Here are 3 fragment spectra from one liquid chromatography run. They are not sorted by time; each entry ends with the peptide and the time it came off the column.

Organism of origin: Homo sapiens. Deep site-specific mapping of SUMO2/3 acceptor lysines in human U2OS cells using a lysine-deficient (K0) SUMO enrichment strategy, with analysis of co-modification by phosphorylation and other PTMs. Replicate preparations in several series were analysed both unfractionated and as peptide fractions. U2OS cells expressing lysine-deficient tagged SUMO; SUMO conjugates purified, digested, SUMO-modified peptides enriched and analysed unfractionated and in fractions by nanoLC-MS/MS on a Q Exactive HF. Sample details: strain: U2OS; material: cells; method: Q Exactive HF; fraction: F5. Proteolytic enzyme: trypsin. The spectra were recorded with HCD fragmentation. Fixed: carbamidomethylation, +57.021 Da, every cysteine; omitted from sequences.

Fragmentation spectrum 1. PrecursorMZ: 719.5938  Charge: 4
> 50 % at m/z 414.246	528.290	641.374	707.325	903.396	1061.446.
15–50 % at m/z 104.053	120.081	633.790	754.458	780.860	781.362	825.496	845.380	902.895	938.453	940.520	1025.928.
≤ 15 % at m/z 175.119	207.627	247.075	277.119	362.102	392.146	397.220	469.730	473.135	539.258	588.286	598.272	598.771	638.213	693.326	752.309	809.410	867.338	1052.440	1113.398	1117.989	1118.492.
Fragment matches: 175.119 (y1), 414.246 (y4), 207.627 (y4++), 528.290 (y5), 641.374 (y6), 754.458 (y7), 825.496 (y8), 940.520 (y9), 809.410 (b7), 938.453 (b8), 469.730 (b8++), 598.272 (b10++), 633.790 (b11++), 707.325 (b12++), 780.860 (b13++), 845.380 (b14++), 902.895 (b15++), 1025.928 (b17++), 1061.446 (b18++), 1117.989 (b19++), 397.220 (y4-NH3), 1052.440 (b18-H2O++), 247.075 (int. DM), 277.119 (int. FE), 362.102 (int. DMD), 392.146 (int. FED), 752.309 (int. PCAFFE), 104.053 (imm M), 120.081 (imm F), 598.771 (b10++ M+1), 781.362 (b13++ M+1), 903.396 (b15++ M+1), 1118.492 (b19++ M+1)
Top candidate: VRN(deam)GHMLEPCAFFEDMDALLNPAAR
Posterior probability: 99%
RT: 67.5 min

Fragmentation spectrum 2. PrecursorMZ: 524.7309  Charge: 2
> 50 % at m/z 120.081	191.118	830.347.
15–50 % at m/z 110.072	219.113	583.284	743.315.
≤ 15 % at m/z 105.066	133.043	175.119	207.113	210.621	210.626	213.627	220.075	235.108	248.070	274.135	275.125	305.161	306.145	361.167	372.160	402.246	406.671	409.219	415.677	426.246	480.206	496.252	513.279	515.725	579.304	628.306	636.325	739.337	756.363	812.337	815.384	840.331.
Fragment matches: 175.119 (y1), 409.219 (y3), 496.252 (y4), 583.284 (y5), 743.315 (y6), 372.160 (y6++), 830.347 (y7), 415.677 (y7++), 219.113 (b2), 306.145 (b3), 305.161 (y2-NH3), 812.337 (y7-H2O), 406.671 (y7-H2O++), 480.206 (y8-H2O++), 191.118 (a2), 515.725 (precursor-H2O++), 207.113 (int. FS-CO), 220.075 (int. SC-CO), 235.108 (int. FS), 248.070 (int. SC), 120.081 (imm F), 133.043 (imm C(cam))
Top candidate: AFSCSSSFR
Posterior probability: 99%
RT: 15.9 min

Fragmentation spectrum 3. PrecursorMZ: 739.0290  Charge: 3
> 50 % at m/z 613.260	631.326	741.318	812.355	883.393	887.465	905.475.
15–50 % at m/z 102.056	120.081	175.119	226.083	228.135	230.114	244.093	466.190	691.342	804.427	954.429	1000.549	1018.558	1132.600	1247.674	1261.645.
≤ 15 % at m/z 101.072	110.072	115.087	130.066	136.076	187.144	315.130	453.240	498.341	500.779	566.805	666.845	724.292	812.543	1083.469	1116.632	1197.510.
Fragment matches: 175.119 (y1), 466.190 (y3), 613.260 (y4), 741.318 (y5), 812.355 (y6), 883.393 (y7), 954.429 (y8), 1083.469 (y9), 1197.510 (y10), 691.342 (b6), 804.427 (b7), 905.475 (b8), 453.240 (b8++), 1018.558 (b9), 1132.600 (b10), 566.805 (b10++), 1261.645 (b11), 631.326 (b11++), 666.845 (b12++), 724.292 (y5-NH3), 887.465 (b8-H2O), 1000.549 (b9-H2O), 500.779 (b9-H2O++), 226.083 (int. NE-H2O), 228.135 (int. IN), 244.093 (int. NE), 315.130 (int. NEA), 101.072 (imm Q), 102.056 (imm E), 110.072 (imm H), 120.081 (imm F)
Top candidate: (pyro)-QLSLHELTINEAAAQFCMR
Posterior probability: 99%
RT: 57.8 min